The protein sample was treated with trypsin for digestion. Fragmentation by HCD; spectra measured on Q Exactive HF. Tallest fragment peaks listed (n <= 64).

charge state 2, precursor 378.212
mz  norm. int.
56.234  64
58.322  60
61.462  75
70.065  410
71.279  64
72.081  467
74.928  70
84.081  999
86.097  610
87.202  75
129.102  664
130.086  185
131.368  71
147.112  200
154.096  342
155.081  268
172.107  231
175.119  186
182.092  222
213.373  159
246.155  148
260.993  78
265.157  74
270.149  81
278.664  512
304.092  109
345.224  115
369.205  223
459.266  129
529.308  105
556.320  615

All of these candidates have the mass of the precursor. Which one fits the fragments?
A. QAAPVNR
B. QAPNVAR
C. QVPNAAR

B: QAPNVAR. In terms of matched b and y ions, the counts are 3 for A, 6 for B and 2 for C.

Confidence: 99%
Peaks accounted for:
  556.320 y5
  278.664 y5^2
  72.081 imm. V
  70.065 imm. P
  172.107 a2
  369.205 prec-18^2
  182.092 b2-18
  175.119 y1
  246.155 y2
  459.266 y4
  345.224 y3
  270.149 y5-17^2